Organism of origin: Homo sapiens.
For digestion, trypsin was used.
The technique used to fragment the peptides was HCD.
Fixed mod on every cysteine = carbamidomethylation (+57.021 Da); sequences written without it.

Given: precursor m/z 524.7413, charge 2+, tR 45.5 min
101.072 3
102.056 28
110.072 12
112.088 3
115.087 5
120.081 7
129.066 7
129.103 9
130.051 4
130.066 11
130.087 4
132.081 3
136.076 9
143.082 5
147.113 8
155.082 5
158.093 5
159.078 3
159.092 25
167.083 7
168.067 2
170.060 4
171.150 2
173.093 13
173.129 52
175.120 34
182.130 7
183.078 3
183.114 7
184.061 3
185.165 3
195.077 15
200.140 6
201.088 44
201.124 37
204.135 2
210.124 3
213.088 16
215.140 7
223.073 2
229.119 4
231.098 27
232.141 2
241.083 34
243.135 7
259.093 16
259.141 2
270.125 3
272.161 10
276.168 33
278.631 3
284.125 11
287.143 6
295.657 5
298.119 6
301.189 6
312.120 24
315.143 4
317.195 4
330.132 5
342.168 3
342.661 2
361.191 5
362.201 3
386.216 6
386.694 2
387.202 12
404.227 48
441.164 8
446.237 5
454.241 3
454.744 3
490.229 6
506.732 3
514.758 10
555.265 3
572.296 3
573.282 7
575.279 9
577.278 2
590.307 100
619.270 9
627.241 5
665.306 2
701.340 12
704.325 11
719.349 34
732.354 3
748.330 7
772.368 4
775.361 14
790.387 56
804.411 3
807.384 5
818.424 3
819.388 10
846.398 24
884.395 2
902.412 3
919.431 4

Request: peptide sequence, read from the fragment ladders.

For the precursor at m/z 524.7413 in charge state 2+, the neutral mass is 1047.468 Da.

y ions, from the C-terminus, starting at water plus a proton (19.018):
y1 175.120: +156.102 = R
y2 276.168: +101.048 = T
y3 404.227: +128.059 = Q
y4 590.307: +186.080 = W
y5 719.349: +129.042 = E
y6 790.387: +71.038 = A
y7 919.431: +129.044 = E
MH+ minus the last y ion: 129.04 = E

The b series goes from the N-terminus, and its starting value is a proton (1.007):
b2 259.093: +258.086 = a mass that would fit E + E
b3 330.132: +71.039 = A

For the matched peptide, EEAEWQTR, the calculated mass is 1047.462 Da.

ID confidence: 0.99
What each peak is: y1 = 175.120 | y2 = 276.168 | y3 = 404.227 | y4 = 590.307 | y4²⁺ = 295.657 | y5 = 719.349 | y6 = 790.387 | y7 = 919.431 | b2 = 259.093 | b3 = 330.132 | y1-NH3 = 158.093 | y2-NH3 = 259.141 | y3-H2O = 386.216 | y3-NH3 = 387.202 | y4-H2O = 572.296 | y4-NH3 = 573.282 | y4-NH3²⁺ = 287.143 | y5-H2O = 701.340 | y6-H2O²⁺ = 386.694 | y7-NH3 = 902.412 | b2-H2O = 241.083 | b3-H2O = 312.120 | b4-H2O = 441.164 | b5-H2O = 627.241 | a1 = 102.056 | a2 = 231.098 | int(EA-CO) = 173.093 | int(EA-H2O) = 183.078 | int(EA) = 201.088 | int(WQ) = 315.143 | immonium Q = 101.072 | immonium R-NH3 = 112.088 | immonium W = 159.092